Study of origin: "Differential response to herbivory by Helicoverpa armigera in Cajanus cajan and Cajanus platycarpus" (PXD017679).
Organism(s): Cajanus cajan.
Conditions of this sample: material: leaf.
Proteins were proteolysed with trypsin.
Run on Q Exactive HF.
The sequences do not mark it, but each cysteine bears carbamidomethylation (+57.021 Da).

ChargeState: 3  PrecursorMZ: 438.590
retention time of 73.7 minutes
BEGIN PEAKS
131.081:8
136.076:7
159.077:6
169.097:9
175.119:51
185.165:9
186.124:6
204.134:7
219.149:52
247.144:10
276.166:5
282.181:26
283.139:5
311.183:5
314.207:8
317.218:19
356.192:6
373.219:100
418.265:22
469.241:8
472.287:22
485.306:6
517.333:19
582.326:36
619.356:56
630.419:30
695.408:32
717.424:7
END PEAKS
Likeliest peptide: N(+0.98)GKPALIFVPTR
ID confidence: highly likely, 95%
Other possibilities: none in contention
PTMs: deamidation on N1 | Intensity explained: 74% | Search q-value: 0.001 | From protein: RNA helicase (KK1_014450, A0A151SW63) | Position in protein: 1563-1574 | Organism: Cajanus cajan
Identified fragments: 373.219 -> y3, 619.356 -> y5, 219.149 -> int FV-28, 175.119 -> y1, 582.326 -> b6, 695.408 -> b7, 282.181 -> int PAL, 472.287 -> y4, 247.144 -> int FV, 169.097 -> int PA, 469.241 -> b5, 356.192 -> y3-17, 186.124 -> int GK, 283.139 -> b3-18, 276.166 -> y2